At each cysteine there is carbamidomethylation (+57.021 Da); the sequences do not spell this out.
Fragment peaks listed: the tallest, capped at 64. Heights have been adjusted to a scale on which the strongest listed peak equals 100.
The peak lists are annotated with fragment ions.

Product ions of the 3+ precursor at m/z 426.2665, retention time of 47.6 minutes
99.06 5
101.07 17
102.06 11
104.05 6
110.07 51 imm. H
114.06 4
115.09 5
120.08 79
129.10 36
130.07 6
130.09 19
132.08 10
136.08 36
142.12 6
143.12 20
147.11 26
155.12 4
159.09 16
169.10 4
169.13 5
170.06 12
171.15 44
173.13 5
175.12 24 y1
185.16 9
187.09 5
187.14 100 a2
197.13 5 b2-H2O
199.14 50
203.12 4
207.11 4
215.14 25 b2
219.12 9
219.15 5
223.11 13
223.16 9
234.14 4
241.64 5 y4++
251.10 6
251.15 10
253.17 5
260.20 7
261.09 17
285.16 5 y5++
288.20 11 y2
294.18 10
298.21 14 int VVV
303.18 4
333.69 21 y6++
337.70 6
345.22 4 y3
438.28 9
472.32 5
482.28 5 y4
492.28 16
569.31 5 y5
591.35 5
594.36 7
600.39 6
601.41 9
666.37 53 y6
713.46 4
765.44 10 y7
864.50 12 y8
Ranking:
#1 TIVVVVPSHGIR [0.90]
Modifications: none | Matched intensity: 36% | Taxon: Phaeocystis antarctica | Neutral mass: 1275.778 Da | Stretches of unproven order: T1-I2

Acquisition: Source species: Phaeocystis antarctica. Proteolysis: trypsin. The experiment used Q Exactive as its mass spectrometer.